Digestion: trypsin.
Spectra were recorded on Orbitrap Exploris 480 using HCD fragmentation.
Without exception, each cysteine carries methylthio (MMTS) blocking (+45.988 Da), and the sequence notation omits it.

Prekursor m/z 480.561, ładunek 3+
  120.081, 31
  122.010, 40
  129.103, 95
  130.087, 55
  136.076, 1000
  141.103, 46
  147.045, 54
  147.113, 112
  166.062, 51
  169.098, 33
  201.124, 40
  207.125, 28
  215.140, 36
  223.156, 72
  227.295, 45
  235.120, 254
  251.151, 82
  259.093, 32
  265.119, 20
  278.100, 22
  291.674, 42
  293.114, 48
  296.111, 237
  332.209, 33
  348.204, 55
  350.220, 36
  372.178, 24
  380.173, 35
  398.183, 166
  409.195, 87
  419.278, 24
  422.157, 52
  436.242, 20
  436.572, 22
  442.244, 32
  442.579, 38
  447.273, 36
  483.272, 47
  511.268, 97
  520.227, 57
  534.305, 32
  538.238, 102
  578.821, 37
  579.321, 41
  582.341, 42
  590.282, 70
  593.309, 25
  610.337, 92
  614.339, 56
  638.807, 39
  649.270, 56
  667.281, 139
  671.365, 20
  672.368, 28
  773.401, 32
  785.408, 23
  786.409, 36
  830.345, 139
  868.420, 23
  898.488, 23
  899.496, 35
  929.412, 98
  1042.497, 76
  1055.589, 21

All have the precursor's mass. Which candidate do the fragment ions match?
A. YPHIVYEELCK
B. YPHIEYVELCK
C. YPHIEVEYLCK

The peptide is YPHIVYEELCK (A). Count of matched b and y ions: 14 for A, 10 for B and 10 for C.

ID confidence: 99%
Labelled peaks: 129.10: y1-H2O, 130.09: y1-NH3, 136.08: imm. Y, 147.11: y1, 207.13: int. PH-CO, 223.16: int. HI-CO, 235.12: int. PH, 251.15: int. HI, 259.09: int. EE, 265.12: int. YE-CO, 278.10: y2-H2O, 293.11: int. YE, 296.11: y2, 348.20: int. PHI, 350.22: int. HIV, 372.18: int. EEL, 380.17: b3-H2O, 398.18: b3, 409.20: y3, 422.16: int. YEE, 447.27: int. PHIV, 483.27: a4, 511.27: b4, 520.23: y4-H2O, 538.24: y4, 582.34: a5, 590.28: y9++, 610.34: b5, 638.81: y10++, 649.27: y5-H2O, 667.28: y5, 773.40: b6, 830.35: y6, 929.41: y7, 1042.50: y8